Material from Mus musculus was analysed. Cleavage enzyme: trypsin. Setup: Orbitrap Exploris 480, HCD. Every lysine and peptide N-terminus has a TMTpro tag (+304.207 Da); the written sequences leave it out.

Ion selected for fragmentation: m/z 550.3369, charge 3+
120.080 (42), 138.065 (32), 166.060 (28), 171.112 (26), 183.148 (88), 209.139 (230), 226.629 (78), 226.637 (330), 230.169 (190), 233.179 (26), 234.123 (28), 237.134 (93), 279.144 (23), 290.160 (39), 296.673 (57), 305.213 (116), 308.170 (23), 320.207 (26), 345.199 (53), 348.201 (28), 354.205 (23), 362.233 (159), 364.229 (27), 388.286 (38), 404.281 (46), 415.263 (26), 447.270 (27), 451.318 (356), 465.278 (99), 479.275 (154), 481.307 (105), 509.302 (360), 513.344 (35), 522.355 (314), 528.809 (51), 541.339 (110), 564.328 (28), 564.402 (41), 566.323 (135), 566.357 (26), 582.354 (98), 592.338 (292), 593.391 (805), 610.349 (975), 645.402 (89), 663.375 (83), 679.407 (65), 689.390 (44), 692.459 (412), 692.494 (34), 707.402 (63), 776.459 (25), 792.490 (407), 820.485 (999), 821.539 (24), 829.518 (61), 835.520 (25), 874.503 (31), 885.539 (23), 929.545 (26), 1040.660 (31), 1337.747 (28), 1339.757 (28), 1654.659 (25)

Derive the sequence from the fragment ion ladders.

Precursor neutral mass is 1647.989 Da (m/z 550.3369, charge state 3+).

y ladder (C-terminus first), start = water + proton (19.018):
y1 451.318: +432.300 = K(+304.21)
y2 522.355: +71.037 = A
y3 593.391: +71.036 = A
y4 692.459: +99.068 = V
y5 829.518: +137.059 = H
Difference between MH+ and the last y ion: 819.48 = an unresolved gap

b series from the N-terminal end, starting value H+ (1.007):
b1 362.233: +361.226 = G with the terminal +304.21
b2 509.302: +147.069 = F
b3 610.349: +101.047 = T
b4 707.402: +97.053 = P
b5 820.485: +113.083 = L/I

Peptide match GFTPLHVAAK; calc. mass 1647.996 Da. Telling L from I takes more than these masses.

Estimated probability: 0.99
Ions assigned:
120.080	imm F
171.112	internal VA
209.139	internal HV-CO
237.134	internal HV
305.213	tag ion
308.170	internal HVA
348.201	internal PLH
362.233	b1
415.263	y5^2
447.270	internal PLHV
451.318	y1
479.275	b6^2
481.307	a2
509.302	b2
522.355	y2
528.809	b7^2
564.328	b8^2
582.354	a3
592.338	b3-H2O
593.391	y3
610.349	b3
679.407	a4
689.390	b4-H2O
692.459	y4
707.402	b4
792.490	a5
820.485	b5
829.518	y5